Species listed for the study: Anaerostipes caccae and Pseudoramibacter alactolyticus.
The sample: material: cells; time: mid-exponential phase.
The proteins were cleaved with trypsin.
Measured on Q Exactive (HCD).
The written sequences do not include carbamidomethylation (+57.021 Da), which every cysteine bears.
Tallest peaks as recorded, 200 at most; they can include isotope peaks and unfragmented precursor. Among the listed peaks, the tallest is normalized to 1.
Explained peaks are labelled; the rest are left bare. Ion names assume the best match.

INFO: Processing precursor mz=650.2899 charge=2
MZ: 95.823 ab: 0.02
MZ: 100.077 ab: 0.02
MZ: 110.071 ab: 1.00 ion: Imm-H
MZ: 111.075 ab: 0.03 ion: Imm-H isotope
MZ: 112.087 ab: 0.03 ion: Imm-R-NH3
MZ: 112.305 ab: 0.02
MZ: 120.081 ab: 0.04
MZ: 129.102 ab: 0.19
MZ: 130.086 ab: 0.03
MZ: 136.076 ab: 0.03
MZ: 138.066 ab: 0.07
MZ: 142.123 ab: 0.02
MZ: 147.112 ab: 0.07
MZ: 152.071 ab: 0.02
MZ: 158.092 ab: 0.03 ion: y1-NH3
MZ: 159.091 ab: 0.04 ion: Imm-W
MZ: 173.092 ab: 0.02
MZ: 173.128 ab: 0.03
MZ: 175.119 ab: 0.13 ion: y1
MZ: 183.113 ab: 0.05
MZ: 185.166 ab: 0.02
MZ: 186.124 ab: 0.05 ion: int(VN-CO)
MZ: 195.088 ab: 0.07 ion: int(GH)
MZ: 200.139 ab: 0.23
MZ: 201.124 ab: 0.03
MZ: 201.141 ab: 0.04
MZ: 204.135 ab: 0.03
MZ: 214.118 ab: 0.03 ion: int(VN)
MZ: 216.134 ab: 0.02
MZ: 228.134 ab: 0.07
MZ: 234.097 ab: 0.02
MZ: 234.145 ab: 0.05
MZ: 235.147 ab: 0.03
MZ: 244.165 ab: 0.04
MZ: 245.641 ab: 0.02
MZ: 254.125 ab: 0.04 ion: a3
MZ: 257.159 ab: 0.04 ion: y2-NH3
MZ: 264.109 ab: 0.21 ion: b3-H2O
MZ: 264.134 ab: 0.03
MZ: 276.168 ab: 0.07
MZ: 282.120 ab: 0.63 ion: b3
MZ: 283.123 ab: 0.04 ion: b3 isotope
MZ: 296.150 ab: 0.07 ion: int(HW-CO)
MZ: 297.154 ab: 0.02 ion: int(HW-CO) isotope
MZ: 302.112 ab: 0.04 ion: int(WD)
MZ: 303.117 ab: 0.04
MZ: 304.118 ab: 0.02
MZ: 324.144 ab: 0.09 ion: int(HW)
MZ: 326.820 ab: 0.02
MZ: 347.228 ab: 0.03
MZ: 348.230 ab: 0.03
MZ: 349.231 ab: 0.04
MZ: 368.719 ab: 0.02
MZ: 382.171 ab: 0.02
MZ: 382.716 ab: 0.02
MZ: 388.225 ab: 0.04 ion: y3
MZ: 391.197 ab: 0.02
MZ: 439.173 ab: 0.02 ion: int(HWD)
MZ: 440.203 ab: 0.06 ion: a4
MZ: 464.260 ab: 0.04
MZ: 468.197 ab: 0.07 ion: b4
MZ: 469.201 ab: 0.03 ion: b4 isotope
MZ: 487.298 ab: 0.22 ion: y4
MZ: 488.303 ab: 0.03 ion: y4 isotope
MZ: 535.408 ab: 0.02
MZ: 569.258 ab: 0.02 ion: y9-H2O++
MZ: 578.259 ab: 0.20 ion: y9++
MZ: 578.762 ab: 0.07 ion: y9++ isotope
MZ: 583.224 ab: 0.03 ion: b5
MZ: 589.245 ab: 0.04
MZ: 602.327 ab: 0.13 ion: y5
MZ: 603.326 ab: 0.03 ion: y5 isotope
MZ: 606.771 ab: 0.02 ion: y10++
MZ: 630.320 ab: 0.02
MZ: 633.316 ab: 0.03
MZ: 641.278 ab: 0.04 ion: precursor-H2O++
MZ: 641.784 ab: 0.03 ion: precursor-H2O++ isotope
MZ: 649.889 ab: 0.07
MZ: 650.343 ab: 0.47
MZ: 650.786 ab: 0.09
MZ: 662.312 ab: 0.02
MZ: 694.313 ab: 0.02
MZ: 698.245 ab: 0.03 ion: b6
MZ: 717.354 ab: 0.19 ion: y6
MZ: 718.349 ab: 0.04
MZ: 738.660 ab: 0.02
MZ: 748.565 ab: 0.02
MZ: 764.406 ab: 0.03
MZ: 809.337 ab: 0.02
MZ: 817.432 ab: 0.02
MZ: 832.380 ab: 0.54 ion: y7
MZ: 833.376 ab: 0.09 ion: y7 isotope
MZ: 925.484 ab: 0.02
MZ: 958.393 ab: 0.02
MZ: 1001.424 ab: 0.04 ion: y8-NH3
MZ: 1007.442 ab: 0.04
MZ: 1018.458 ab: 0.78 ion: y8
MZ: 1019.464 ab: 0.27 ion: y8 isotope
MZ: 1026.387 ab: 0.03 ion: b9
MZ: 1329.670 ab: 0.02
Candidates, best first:
- SGHWDDDVNVR, probability 0.99
Mods: none; Molecular formula: C54H78N18O20; Theoretical neutral mass: 1298.5640 Da; Explained intensity: 68%; Cleavages seen: 10 of 10; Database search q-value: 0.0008; Protein match: Formate acetyltransferase (pflB, E6MHQ6); Location: 10-20; Protein's organism: Pseudoramibacter alactolyticus; Neutral mass: 1298.565 Da; Residues the ladder does not order: none